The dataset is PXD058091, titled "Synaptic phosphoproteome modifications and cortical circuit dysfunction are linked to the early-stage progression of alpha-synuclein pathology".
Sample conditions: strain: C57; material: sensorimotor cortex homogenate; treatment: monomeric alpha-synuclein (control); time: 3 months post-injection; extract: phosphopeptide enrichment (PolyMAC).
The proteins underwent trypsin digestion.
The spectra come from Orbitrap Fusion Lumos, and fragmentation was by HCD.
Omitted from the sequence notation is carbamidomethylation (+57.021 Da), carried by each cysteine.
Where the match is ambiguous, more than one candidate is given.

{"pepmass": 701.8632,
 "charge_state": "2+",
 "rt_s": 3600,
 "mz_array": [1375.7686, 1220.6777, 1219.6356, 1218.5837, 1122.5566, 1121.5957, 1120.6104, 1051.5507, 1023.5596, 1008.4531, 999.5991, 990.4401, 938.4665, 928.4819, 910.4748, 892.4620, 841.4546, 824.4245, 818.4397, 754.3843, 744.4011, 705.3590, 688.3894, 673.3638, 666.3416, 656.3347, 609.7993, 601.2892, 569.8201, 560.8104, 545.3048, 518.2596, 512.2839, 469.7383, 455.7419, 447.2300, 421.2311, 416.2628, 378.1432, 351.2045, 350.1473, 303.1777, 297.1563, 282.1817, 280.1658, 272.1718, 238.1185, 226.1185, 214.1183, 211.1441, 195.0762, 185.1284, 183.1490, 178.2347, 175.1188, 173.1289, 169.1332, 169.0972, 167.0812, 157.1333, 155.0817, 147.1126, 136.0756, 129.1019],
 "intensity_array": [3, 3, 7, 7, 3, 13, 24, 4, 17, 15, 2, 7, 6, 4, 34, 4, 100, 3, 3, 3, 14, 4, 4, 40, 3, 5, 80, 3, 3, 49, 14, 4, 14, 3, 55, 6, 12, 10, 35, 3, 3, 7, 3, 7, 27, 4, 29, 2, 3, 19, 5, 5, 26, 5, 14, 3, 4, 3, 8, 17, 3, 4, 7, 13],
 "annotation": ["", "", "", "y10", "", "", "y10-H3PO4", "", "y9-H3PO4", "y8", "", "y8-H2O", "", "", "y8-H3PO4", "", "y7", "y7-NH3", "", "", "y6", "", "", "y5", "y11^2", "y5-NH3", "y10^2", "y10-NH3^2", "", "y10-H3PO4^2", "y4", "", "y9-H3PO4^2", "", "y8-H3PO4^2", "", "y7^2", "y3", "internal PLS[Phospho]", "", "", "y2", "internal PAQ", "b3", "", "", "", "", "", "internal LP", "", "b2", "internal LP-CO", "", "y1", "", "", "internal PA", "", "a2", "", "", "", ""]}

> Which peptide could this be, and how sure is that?
- ALPLS[Phospho]PAQELQR	near certain, 99%

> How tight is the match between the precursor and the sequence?
Calculated m/z 701.8581 implies an error of +7.2 ppm.

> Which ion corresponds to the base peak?
The ion y7 accounts for m/z 841.4546: the last 7 residues (PAQELQR), charge 1+.